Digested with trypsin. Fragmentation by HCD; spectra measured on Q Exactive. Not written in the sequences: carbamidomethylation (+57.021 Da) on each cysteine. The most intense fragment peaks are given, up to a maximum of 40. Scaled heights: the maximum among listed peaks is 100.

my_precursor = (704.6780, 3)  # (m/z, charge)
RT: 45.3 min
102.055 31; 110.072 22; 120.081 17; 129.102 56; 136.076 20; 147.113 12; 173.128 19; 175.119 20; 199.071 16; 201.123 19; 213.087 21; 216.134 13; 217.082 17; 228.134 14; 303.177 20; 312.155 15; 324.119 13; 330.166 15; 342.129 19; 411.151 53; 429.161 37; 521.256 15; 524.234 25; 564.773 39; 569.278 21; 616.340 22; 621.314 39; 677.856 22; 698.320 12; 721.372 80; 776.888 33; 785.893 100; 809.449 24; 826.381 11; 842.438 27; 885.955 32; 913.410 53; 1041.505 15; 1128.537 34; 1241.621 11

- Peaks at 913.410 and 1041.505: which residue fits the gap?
  The match is lysine (K): gap 128.095, residue mass 128.095.

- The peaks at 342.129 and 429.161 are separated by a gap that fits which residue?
  The difference is 87.032, which corresponds to serine (S), residue mass 87.032.

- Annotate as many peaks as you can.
  785.893 is y13^2, 721.372 is y12^2, 411.151 is b4-H2O, 913.410 is y7, 621.314 is y10^2, 564.773 is y9^2, 429.161 is b4, 1128.537 is y9, 776.888 is y13-H2O^2, 885.955 is y15^2, 102.055 is Imm-E, 842.438 is y14^2, 524.234 is b5-H2O, 110.072 is Imm-H, 677.856 is y11^2, 569.278 is y4, 213.087 is b2, 175.119 is y1, 303.177 is y2, 173.128 is int. SL-CO, 201.123 is int. SL, 342.129 is b3, 217.082 is int. ES, 199.071 is int. ES-H2O, 1041.505 is y8, 521.256 is y8^2, 312.155 is int. ESL-H2O, 330.166 is int. ESL, 324.119 is b3-H2O, 216.134 is int. SK, 698.320 is y5, 1241.621 is y10, 826.381 is y6

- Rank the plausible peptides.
  [Gln->pyro-Glu]-QTESLESLLSKSQEHEQR (prob. 99%)

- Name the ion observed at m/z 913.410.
  It is y7 at m/z 913.410: the last 7 residues (SQEHEQR), charge 1+.

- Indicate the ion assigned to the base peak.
  For m/z 785.893, the assignment is y13^2: the last 13 residues (ESLLSKSQEHEQR), charge 2+.

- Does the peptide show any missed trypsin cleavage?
  It contains 1, located after K11.